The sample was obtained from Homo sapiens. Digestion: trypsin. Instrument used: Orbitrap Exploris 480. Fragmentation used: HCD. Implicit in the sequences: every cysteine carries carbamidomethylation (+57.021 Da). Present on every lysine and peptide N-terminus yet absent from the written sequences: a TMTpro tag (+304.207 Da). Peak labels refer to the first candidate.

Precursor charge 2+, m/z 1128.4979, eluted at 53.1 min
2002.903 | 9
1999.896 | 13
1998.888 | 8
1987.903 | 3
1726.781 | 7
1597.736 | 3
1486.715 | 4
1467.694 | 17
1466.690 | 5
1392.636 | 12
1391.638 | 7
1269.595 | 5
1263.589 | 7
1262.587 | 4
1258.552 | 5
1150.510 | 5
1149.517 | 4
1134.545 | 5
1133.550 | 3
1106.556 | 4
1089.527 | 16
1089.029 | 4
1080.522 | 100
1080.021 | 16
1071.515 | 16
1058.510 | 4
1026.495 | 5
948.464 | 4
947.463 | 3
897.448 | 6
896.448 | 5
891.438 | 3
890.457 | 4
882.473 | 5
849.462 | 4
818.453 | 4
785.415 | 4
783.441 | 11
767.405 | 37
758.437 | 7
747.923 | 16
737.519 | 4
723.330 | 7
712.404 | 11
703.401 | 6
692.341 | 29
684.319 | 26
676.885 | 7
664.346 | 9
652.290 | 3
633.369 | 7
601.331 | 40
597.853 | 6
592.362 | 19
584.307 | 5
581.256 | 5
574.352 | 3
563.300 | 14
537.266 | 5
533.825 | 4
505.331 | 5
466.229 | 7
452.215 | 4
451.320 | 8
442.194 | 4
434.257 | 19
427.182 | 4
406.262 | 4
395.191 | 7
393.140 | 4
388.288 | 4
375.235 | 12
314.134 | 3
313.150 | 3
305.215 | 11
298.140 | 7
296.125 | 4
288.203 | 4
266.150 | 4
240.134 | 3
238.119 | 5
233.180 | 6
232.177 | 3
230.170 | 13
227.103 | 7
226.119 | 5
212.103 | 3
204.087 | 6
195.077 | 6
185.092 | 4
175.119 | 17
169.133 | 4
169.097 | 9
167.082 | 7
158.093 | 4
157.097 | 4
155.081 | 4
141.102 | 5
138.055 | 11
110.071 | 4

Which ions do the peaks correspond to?
  175.119 y1 +R
  288.203 y2 +I
  375.235 y3 +S
  601.331 y5 +PE
  434.257 b1 +E
  563.300 b2 +E
  692.341 b3 +E
  947.463 b6 +PTG
  1133.550 b7 +W
  1262.587 b8 +E
  1391.638 b9 +E
  158.093 y1-NH3
  584.307 y5-NH3
  767.405 y7-H3PO4
  896.448 y8-H3PO4
  1466.690 y13-H3PO4
  406.262 a1
  664.346 a3
  296.125 int. PES-H2O
  314.134 int. PES
  305.215 intact tag
  948.464 b6 13C

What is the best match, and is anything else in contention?
EEEPTGWEEPS[+79.9663]PESIR (confidence 0.90)

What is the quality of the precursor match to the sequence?
The error is -6.3 ppm relative to the theoretical m/z of 1128.5051.

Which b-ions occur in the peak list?
b1, b2, b3, b6, b7, b8 and b9.